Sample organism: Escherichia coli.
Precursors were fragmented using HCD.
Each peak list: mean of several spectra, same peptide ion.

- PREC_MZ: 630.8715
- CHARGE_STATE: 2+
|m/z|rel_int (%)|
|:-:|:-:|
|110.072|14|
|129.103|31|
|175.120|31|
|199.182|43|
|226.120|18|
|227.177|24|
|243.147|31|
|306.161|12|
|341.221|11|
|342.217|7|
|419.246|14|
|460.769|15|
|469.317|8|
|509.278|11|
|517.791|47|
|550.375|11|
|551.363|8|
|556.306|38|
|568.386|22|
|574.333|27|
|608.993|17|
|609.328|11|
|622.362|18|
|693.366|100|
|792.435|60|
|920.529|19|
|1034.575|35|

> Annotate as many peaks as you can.
175.12 -> y1; 306.16 -> y2; 419.25 -> y3; 556.31 -> y4; 693.37 -> y5; 792.44 -> y6; 920.53 -> y7; 460.77 -> y7^2+; 1034.58 -> y8; 517.79 -> y8^2+; 574.33 -> y9^2+; 227.18 -> b2; 341.22 -> b3; 469.32 -> b4; 568.39 -> b5; 509.28 -> y8-17^2+; 550.38 -> b5-18; 551.36 -> b5-17; 199.18 -> a2; 622.36 -> precursor-17^2+; 243.15 -> int(NK); 342.22 -> int(NKV); 110.07 -> immonium H

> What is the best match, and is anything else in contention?
LLNKVHHLMR 0.99

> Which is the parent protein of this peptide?
Arabinose 5-phosphate isomerase GutQ (gutQ, P17115), residues 195 to 204.

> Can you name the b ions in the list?
b2, b3, b4 and b5.

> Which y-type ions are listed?
y1, y2, y3, y4, y5, y6, y7, y8 and y9.